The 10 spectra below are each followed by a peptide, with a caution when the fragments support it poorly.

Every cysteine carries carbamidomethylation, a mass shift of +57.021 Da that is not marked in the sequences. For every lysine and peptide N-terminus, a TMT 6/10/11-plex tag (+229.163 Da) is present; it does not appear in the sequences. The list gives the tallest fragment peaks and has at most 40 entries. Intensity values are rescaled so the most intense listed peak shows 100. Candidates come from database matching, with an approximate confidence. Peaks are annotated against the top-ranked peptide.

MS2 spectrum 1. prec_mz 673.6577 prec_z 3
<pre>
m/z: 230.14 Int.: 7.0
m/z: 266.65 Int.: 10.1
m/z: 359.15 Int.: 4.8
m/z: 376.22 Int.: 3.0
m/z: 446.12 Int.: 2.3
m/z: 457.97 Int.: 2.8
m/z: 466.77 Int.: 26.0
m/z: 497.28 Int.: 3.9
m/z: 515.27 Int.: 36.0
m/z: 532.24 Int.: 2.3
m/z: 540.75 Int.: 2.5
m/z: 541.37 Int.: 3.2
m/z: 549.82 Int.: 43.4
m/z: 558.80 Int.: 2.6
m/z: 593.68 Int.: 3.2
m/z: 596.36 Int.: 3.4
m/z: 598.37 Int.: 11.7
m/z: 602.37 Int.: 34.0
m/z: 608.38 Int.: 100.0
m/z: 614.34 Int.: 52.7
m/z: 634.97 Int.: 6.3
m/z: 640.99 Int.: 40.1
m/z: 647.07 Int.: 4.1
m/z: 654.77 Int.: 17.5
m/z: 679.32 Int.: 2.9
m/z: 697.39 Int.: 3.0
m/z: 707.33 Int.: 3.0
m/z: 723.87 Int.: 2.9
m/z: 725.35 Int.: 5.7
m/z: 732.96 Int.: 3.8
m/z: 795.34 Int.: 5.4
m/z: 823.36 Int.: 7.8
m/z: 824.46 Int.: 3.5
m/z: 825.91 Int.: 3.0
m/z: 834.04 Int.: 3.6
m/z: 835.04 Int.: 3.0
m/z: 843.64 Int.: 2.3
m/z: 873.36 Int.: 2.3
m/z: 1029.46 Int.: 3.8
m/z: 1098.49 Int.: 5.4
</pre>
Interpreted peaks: y(1) +K 376.22, y(2) +R 532.24, y(2)(2+) 266.65, y(6)(2+) 466.77, y(8)(2+) +PS(ph) 598.37, b(1) +E 359.15, b(2) +S 446.12, b(5) +S(ph)PI 823.36, y(8)-H3PO4 1098.49, y(10)-H3PO4(2+) 654.77, b(3)-H3PO4 515.27, b(5)-H3PO4 725.35, a(5) 795.34, y(8)-H3PO4(2+) or y(7)(2+) 549.82, parent-H3PO4(3+) 640.99, b(5)+i 824.46
First choice: ESS(ph)PIPS(ph)PTSDRK, 0.95
Mods: phosphorylation on S3 and phosphorylation on S7; Theoretical neutral mass: 2017.9528 Da

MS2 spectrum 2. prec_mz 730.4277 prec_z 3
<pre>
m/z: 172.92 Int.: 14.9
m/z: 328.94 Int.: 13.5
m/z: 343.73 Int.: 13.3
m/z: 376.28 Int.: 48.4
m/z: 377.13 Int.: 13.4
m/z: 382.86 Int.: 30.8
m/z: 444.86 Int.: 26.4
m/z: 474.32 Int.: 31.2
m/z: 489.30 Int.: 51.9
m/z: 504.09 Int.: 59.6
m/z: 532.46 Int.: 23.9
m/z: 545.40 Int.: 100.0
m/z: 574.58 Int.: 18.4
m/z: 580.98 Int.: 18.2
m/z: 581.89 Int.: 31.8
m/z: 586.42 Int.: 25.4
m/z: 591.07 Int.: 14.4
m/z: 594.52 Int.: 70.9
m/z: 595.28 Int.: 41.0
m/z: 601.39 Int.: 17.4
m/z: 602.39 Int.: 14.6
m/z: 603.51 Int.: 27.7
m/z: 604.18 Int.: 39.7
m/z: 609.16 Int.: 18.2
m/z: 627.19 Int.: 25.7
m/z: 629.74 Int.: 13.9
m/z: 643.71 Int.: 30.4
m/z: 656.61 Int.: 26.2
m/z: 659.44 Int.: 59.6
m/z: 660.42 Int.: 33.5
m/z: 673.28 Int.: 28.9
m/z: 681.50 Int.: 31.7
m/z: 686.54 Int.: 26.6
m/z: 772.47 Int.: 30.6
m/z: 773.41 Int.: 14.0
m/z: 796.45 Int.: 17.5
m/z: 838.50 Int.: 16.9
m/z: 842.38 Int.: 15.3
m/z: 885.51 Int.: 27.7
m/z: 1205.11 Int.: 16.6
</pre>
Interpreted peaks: y(1) +K 376.28, y(2) +L 489.30, y(3) +L 602.39, y(4) +G 659.44, y(5) +L 772.47, y(6) +I 885.51, b(9)(2+) 603.51, b(6)-H3PO4(2+) 382.86, b(8)-H3PO4(2+) 504.09, b(9)-H2O(2+) 594.52, b(10)-H3PO4(2+) 604.18, y(13)-NH3(2+) or y(13)-H2O(2+) 796.45, b(14)-H2O(2+) or b(14)-NH3(2+) 842.38, y(1)+i 377.13, y(4)+i 660.42, y(5)+i 773.41
First choice: S(ph)ALSGHLETVILGLLK, 0.55; or SALS(ph)GHLETVILGLLK, 0.45
The fragments leave the site open.

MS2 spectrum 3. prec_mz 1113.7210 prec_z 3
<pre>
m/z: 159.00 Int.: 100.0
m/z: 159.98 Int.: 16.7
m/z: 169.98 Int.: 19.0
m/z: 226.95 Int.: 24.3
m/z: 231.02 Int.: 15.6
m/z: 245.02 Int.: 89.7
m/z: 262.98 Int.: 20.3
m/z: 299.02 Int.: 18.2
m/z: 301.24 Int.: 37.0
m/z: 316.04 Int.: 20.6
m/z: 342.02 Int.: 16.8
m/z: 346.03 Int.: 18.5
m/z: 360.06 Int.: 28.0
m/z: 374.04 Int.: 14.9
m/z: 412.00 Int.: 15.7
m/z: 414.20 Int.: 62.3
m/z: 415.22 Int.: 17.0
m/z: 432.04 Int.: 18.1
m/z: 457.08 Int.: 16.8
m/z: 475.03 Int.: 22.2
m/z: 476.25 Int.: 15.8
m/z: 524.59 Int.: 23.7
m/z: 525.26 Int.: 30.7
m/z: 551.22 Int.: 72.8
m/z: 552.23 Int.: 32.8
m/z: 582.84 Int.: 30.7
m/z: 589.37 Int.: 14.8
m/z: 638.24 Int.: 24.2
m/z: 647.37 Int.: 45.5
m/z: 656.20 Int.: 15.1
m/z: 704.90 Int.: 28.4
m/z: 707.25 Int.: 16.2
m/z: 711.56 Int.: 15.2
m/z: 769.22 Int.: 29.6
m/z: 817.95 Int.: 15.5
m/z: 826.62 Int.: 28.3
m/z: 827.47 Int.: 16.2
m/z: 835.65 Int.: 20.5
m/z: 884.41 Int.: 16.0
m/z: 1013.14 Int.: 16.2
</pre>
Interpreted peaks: y(2) +ED 262.98, b(1) +A 301.24, b(2) +I 414.20, b(3) +H 551.22, b(4) +S 638.24, b(7)(2+) +S(ph)DE 525.26, b(8)(2+) +D 582.84, b(9)(2+) +E 647.37, b(10)(2+) +D 704.90, b(11)(2+) +E 769.22, b(12)(2+) +D 826.62, b(13)(2+) +D 884.41, b(15)(2+) +EE 1013.14, y(2)-H2O 245.02, b(5)-H3PO4 707.25, b(10)-H3PO4(2+) 656.20, b(12)-H2O(2+) 817.95, imm W 159.00, b(2)+i 415.22, b(3)+i 552.23
First choice: AIHSS(ph)DEDEDEDDEEDFEDDDEWED, 0.75; or AIHS(ph)SDEDEDEDDEEDFEDDDEWED, 0.25
The fragments leave the site open.

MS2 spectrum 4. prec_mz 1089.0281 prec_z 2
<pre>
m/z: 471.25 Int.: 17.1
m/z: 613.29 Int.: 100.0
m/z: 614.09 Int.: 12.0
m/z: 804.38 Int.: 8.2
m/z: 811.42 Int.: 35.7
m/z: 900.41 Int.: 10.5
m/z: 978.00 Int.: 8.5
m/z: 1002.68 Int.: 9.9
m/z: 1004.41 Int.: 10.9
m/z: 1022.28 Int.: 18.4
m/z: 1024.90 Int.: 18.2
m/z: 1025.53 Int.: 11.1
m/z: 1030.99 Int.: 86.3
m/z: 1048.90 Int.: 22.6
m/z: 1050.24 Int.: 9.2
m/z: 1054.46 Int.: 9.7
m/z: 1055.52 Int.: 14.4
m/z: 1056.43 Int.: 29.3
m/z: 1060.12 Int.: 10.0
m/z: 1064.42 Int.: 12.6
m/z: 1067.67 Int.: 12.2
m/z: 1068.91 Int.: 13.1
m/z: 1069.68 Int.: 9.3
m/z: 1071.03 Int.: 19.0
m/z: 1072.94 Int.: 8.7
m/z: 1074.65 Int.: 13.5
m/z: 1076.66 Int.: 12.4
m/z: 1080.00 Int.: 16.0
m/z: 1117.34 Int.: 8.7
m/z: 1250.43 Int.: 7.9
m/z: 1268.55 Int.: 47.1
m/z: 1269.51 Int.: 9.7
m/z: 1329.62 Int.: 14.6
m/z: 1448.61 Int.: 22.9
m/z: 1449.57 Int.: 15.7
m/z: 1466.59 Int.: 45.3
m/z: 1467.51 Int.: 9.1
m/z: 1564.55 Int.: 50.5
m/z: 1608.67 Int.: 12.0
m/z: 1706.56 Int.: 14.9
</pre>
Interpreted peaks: -
First choice: unidentified

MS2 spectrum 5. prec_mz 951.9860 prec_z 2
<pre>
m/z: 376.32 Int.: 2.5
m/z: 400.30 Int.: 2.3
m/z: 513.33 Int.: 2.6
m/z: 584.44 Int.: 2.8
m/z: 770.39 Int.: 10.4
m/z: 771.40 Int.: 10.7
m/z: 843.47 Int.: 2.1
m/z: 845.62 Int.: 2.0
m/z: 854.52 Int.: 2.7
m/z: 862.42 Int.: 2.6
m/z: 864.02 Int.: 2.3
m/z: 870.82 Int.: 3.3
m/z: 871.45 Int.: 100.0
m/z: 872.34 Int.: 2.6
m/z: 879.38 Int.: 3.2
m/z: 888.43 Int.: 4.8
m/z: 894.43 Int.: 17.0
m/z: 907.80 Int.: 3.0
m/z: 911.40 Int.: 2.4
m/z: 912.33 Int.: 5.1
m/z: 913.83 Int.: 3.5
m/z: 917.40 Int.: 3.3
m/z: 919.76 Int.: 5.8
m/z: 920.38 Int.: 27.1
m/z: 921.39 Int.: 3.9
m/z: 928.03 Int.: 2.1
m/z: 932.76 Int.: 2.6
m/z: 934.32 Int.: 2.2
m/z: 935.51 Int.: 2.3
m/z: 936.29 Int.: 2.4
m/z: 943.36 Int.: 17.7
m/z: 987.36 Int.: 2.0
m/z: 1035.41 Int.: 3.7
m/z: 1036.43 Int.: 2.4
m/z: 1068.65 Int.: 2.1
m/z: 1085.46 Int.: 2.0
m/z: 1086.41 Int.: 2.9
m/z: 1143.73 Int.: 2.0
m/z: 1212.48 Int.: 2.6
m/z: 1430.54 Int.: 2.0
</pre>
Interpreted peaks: -
First choice: no reliable match

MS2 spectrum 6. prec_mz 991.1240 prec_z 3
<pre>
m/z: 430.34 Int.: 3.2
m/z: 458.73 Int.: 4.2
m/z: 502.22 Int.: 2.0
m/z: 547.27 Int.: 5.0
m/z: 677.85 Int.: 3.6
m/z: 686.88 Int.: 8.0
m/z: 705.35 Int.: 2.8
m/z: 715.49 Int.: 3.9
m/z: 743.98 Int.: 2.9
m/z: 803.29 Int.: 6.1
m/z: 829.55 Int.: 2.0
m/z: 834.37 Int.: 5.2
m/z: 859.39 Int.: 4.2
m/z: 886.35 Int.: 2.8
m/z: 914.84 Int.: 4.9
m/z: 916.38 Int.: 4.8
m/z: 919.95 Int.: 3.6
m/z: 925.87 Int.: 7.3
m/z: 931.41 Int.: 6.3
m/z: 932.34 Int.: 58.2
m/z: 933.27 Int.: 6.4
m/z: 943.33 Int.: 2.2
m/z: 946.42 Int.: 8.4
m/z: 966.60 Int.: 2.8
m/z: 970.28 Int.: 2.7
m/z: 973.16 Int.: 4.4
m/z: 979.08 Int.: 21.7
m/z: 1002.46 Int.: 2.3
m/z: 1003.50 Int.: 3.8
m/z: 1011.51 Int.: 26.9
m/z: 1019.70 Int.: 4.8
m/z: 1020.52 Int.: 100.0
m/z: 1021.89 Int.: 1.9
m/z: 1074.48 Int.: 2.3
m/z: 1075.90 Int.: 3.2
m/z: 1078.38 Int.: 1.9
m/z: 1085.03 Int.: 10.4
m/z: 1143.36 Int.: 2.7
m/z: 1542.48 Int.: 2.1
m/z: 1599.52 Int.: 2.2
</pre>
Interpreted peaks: y(4) 547.27, y(8) 859.39, y(8)(2+) 430.34, y(9) +G 916.38, y(9)(2+) 458.73, y(10) +S 1003.50, y(10)(2+) 502.22, y(11) +A 1074.48, y(15)(2+) 686.88, y(16)(2+) +G 715.49, y(17)(2+) +G 743.98, y(20)(2+) +GGG 829.55, y(22)(2+) +GG 886.35, y(23)(2+) +G 914.84, y(24)(2+) +G 943.33, y(26)(2+) +PG 1020.52, b(5) 803.29, b(6) +E 932.34, b(9) +PGG 1143.36, b(16) 1542.48, b(17) +G 1599.52, y(27)-H2O(2+) 1075.90, b(6)-H3PO4 834.37, b(7)-H3PO4 931.41, b(23)-H3PO4(2+) 979.08, y(26)-H2O(2+) or b(7)-H2O 1011.51, y(27)(2+) or b(26)-H3PO4(2+) 1085.03, b(6)+i 933.27
First choice: TS(ph)SFAEPGGGGGGGGGGPGGSASGPGGTGGGK, 0.45; or TSS(ph)FAEPGGGGGGGGGGPGGSASGPGGTGGGK, 0.45; or T(ph)SSFAEPGGGGGGGGGGPGGSASGPGGTGGGK, 0.10
The fragments leave the site open.

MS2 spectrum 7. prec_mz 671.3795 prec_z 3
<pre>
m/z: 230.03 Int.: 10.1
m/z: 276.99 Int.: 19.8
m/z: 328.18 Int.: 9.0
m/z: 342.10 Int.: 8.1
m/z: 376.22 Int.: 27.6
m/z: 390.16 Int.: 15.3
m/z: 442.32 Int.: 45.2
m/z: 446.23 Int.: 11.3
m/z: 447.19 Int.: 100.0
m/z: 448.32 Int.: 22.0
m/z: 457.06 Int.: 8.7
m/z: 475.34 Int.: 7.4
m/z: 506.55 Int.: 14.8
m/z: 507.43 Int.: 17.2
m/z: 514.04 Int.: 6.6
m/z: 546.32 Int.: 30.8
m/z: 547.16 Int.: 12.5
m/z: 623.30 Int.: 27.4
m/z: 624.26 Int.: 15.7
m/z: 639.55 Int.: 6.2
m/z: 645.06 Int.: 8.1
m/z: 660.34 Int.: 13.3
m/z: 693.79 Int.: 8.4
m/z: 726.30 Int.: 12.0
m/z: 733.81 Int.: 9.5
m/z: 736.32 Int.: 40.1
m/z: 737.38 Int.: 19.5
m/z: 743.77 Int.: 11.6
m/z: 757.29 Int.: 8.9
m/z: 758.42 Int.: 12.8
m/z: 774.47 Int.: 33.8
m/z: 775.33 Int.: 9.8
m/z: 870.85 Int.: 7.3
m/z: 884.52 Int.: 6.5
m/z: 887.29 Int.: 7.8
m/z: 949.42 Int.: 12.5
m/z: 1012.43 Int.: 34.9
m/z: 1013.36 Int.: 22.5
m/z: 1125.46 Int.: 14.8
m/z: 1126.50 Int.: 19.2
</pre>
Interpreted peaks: y(1) +K 376.22, y(2) +A 447.19, y(3) +V 546.32, y(4) +N 660.34, y(5) +N 774.47, b(3) +T(ph)VL 623.30, b(4) +I 736.32, b(5)(2+) +M(ox) 442.32, b(6) +E 1012.43, b(6)(2+) 506.55, b(7) +L 1125.46, b(10)(2+) +INN 733.81, y(5)-NH3 757.29, y(2)+i 448.32, y(3)+i 547.16, b(4)+i 737.38, y(5)+i 775.33, b(6)+i 1013.36
First choice: T(ph)VLIM(ox)ELINNVAK, 0.99
Mods: phosphorylation on T1 and oxidation on M5; Theoretical neutral mass: 2011.1194 Da

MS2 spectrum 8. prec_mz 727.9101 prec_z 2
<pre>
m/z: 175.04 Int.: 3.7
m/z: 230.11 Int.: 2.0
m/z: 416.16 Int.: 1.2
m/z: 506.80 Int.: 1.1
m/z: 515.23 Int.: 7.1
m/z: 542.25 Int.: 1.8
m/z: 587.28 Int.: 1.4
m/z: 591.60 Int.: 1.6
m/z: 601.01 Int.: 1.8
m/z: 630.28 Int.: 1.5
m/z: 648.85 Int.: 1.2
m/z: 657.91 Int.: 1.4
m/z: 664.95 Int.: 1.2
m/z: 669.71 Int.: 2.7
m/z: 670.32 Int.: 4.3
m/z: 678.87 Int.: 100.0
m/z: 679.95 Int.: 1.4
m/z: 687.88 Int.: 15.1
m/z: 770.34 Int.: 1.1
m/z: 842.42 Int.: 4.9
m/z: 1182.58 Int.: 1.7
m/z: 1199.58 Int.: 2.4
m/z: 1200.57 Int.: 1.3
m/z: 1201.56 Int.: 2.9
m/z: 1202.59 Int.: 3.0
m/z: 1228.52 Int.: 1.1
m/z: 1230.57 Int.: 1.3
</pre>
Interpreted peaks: y(1) +R 175.04, y(5) 515.23, y(8)-H3PO4 770.34, b(4)-H3PO4 842.42, b(8)-H3PO4 1182.58, parent-H3PO4(2+) 678.87
First choice: KAS(ph)DVAAVR, 0.99
Mods: phosphorylation on S3; Theoretical neutral mass: 1453.8060 Da

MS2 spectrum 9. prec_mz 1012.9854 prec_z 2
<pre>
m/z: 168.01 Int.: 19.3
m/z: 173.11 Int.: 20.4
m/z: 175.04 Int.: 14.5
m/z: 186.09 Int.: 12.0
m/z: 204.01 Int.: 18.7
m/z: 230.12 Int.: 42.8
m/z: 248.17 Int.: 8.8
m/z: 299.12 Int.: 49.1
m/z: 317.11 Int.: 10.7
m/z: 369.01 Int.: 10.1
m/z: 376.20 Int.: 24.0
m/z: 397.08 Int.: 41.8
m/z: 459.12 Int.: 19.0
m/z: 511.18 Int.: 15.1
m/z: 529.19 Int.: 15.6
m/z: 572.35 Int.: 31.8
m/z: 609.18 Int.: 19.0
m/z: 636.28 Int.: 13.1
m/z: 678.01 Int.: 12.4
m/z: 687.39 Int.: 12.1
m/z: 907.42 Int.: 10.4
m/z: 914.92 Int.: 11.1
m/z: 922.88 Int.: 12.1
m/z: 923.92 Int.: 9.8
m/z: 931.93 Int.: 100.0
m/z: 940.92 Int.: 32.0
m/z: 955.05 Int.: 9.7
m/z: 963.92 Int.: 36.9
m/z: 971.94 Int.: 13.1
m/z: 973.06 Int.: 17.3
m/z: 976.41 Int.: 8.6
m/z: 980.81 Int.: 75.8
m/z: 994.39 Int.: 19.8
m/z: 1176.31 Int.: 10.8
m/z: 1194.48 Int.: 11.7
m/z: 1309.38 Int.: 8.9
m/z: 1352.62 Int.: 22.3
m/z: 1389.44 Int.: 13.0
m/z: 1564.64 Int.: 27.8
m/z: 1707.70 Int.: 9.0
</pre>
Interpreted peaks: y(1) +K 376.20, y(3) +IM(ox) 636.28, b(1) +S(ph) 397.08, b(3) +PD 609.18, b(11) 1389.44, b(3)-H3PO4 511.18, a(1) 369.01, parent-H3PO4(2+) 963.92
First choice: S(ph)PDSATVSGYDIM(ox)K, 0.95
Mods: phosphorylation on S1 and oxidation on M13; Theoretical neutral mass: 2023.9579 Da

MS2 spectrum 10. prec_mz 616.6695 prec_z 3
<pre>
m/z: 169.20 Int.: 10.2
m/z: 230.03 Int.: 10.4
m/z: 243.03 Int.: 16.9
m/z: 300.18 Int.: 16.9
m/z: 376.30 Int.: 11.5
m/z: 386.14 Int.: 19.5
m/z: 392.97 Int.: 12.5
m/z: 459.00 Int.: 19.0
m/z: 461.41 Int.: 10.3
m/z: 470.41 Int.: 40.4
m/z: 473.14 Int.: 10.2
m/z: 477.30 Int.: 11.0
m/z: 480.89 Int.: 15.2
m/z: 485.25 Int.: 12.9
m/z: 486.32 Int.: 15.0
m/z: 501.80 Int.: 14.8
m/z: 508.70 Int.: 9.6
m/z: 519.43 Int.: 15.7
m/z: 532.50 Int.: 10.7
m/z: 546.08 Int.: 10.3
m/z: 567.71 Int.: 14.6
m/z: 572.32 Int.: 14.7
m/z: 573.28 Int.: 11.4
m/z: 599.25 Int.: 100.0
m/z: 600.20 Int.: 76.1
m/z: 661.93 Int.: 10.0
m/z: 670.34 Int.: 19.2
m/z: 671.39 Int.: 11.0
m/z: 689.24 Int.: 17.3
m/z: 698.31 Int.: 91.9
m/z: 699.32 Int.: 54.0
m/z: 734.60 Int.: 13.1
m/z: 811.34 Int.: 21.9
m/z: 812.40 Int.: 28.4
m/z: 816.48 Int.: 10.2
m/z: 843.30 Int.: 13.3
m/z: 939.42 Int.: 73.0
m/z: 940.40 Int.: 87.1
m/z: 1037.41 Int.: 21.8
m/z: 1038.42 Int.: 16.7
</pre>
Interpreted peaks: y(4) 459.00, y(4)(2+) 230.03, y(5) +L 572.32, y(9) 940.40, y(10) +P 1037.41, y(10)(2+) 519.43, b(2) +GV 386.14, b(3) +V 485.25, b(4) +N 599.25, b(5) +V 698.31, b(6) +L 811.34, y(10)-H3PO4 939.42, b(10)-H3PO4(2+) 546.08, a(5) 670.34, y(9)(2+) or y(10)-H3PO4(2+) 470.41, b(5)+i 699.32, y(10)+i 1038.42
First choice: GVVNVLPGS(ph)GSLVGQR, 0.60; or GVVNVLPGSGS(ph)LVGQR, 0.40
The fragments leave the site open.

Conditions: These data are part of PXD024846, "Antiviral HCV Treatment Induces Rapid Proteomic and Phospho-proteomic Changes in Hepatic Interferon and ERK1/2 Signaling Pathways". Organism: Homo sapiens. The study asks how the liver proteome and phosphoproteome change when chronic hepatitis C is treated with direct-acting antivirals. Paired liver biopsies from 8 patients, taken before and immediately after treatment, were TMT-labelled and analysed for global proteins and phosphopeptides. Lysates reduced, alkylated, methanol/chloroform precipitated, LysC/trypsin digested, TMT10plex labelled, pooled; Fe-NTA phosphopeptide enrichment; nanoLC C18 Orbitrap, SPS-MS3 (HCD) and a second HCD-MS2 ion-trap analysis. Instrument: Orbitrap Fusion. Fragment tolerance: 0.5 m/z.